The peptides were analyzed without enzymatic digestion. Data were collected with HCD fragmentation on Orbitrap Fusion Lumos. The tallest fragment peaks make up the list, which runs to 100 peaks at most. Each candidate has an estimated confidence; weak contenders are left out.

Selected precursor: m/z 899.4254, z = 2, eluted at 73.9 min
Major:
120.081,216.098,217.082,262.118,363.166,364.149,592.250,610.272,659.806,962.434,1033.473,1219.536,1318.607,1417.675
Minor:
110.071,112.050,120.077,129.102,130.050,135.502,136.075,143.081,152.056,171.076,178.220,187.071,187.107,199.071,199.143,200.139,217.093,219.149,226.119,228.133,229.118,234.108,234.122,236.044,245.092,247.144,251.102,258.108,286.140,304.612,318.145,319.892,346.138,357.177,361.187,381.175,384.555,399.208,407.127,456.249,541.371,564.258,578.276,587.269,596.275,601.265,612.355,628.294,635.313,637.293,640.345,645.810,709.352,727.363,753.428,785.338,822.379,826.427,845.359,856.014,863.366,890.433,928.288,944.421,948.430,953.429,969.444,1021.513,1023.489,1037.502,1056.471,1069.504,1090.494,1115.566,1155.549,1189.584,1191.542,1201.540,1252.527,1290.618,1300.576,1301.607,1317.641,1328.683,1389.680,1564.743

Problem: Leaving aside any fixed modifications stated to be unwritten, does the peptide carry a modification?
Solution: No, none.

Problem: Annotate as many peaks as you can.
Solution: [(110.071, "imm H"), (120.081, "imm F"), (136.075, "imm Y"), (187.071, "int GE"), (187.107, "int SV"), (199.143, "int VV"), (216.098, "y2-H2O"), (217.082, "y2-NH3"), (219.149, "int VF-CO"), (228.133, "int VAG"), (229.118, "int EV"), (234.108, "y2"), (234.122, "int FN-CO"), (247.144, "int VF"), (251.102, "b2"), (258.108, "int AGE"), (262.118, "int FN"), (286.140, "int GEV"), (357.177, "int VAGE"), (361.187, "int VFN"), (363.166, "y3-H2O"), (364.149, "y3-NH3"), (381.175, "y3"), (564.258, "a5"), (592.250, "b5"), (601.265, "b12-H2O 2+"), (610.272, "b12 2+"), (659.806, "b13 2+"), (845.359, "b8-H2O"), (863.366, "b8"), (944.421, "b9-H2O"), (962.434, "b9"), (1033.473, "b10"), (1090.494, "b11"), (1191.542, "a12"), (1219.536, "b12"), (1290.618, "a13"), (1318.607, "b13"), (1389.680, "a14"), (1417.675, "b14"), (1564.743, "b15")]

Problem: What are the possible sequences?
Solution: {"YSFGHPSSVAGEVVFNT": 0.99}

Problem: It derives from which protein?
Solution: Carbamoyl-phosphate synthase [ammonia], mitochondrial (CPS1, P31327), residues 59 to 75.

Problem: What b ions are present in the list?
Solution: b2, b5, b8, b9, b10, b11, b12, b13, b14 and b15.

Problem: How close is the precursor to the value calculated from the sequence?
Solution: Against the calculated m/z of 899.4258, the error is -0.4 ppm.

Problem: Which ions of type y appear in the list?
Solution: y2 and y3.